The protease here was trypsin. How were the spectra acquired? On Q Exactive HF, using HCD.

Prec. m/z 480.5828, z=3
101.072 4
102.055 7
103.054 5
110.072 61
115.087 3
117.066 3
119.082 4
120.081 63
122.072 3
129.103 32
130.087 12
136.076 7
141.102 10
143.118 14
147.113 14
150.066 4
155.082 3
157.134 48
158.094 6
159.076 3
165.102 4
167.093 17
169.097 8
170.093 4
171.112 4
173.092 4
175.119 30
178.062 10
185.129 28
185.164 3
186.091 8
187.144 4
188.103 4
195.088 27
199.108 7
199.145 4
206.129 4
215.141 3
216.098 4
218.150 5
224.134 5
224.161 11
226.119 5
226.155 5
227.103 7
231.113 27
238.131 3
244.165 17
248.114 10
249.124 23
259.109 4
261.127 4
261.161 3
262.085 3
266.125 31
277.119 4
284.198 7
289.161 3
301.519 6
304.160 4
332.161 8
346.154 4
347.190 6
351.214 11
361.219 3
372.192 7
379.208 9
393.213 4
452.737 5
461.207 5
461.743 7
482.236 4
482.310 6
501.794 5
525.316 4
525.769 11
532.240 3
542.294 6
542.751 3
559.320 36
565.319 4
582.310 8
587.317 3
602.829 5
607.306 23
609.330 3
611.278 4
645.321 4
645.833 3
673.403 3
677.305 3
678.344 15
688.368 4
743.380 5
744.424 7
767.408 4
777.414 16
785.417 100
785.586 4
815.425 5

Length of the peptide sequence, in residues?
Residue count: 13.

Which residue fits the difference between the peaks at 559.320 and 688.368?
Here the gap is 129.048, a match for glutamate (E) with its residue mass of 129.043.

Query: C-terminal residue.
Arginine, R.

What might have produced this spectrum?
1. EFLAGHPEPTSVR 99%

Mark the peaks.
a1 = 102.055 | imm H = 110.072 | imm F = 120.081 | y1-17 = 158.094 | y1 = 175.119 | a2 = 249.124 | b2-18 = 259.109 | AGH internal = 266.125 | b2 = 277.119 | y3 = 361.219 | b3-18 = 372.192 | LAGH internal = 379.208 | y7^2 = 393.213 | y8-18^2 = 452.737 | y8^2 = 461.743 | y10^2 = 525.769 | y5-17 = 542.294 | y5 = 559.320 | y11^2 = 582.310 | y6 = 688.368 | y7-18 = 767.408 | y7 = 785.417

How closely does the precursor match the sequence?
The m/z should be 480.5808 in theory, so the error is +4.2 ppm.

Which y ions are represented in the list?
y1, y3, y5, y6, y7, y8, y10 and y11.

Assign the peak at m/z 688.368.
Peak m/z 688.368 -> y6: the last 6 residues (EPTSVR), charge 1+.